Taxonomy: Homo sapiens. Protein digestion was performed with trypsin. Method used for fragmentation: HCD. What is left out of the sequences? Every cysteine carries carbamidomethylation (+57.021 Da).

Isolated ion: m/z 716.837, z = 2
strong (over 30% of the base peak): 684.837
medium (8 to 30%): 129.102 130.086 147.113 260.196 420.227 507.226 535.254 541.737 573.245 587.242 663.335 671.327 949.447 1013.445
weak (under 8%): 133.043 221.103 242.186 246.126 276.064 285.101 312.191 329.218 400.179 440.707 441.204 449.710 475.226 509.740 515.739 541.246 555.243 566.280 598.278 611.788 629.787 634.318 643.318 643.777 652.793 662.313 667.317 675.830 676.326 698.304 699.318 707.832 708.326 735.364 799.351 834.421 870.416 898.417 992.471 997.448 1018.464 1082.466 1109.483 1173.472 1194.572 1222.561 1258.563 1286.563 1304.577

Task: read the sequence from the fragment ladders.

Precursor m/z 716.837 at 2+ works out to 1431.659 Da neutral mass.

y series, read from the C-terminus, starting from water plus a proton (19.018):
y1 147.113: +128.095 = K
y2 260.196: +113.083 = L/I
y3 420.227: +160.031 = C(+57.02)
y4 535.254: +115.027 = D
y5 634.318: +99.064 = V
y6 735.364: +101.046 = T
y8 992.471: +257.107 = a gap that may be A + W, or E + Q (this step gives no order)
What remains between the final y ion and the whole peptide (MH+)? 440.20 = residues not identified by this step

The b series goes from the N-terminus, and its starting value is a proton (1.007):
b2 285.101: +284.094 = a gap that may be H + M(+15.99) (this step gives no order)
b3 441.204: +156.103 = R
b5 698.304: +257.100 = a gap that may be A + W, or C(+57.02) + P, or E + Q (this step gives no order)
b6 799.351: +101.047 = T
b7 898.417: +99.066 = V
b8 1013.445: +115.028 = D
b9 1173.472: +160.027 = C(+57.02)
b10 1286.563: +113.091 = L/I
Remaining mass between the last b ion and MH+ - H2O: 128.09 = K

That gives [gap 284.094]R[gap 257.100]TVDCLK; these steps do not settle the rest. Read L as L or I.

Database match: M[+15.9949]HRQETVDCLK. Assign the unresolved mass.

M[+15.9949]H weighs 284.094, for the gap of 284.094.
QE weighs 257.101, for the gap of 257.100.
The peptide's calculated mass is 1431.660 Da.

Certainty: almost certain, 99%
Peak identities: y1-H2O at 129.102 | y1-NH3 at 130.086 | imm C(cam) at 133.043 | y1 at 147.113 | b2-CH4SO at 221.103 | y2-H2O at 242.186 | y2 at 260.196 | b2 at 285.101 | b6(2+) at 400.179 | y3 at 420.227 | b7-H2O(2+) at 440.707 | b3 at 441.204 | b7(2+) at 449.710 | b8(2+) at 507.226 | y4 at 535.254 | y9-NH3(2+) at 566.280 | b9(2+) at 587.242 | y5 at 634.318 | y10(2+) at 643.318 | b10(2+) at 643.777 | p-CH4SO(2+) at 684.837 | b5 at 698.304 | p-H2O(2+) at 707.832 | p-NH3(2+) at 708.326 | y6 at 735.364 | b6 at 799.351 | b7-CH4SO at 834.421 | b7 at 898.417 | b8-CH4SO at 949.447 | y8 at 992.471 | b8 at 1013.445 | b9-CH4SO at 1109.483 | b9 at 1173.472 | b10-CH4SO at 1222.561 | a10 at 1258.563 | b10 at 1286.563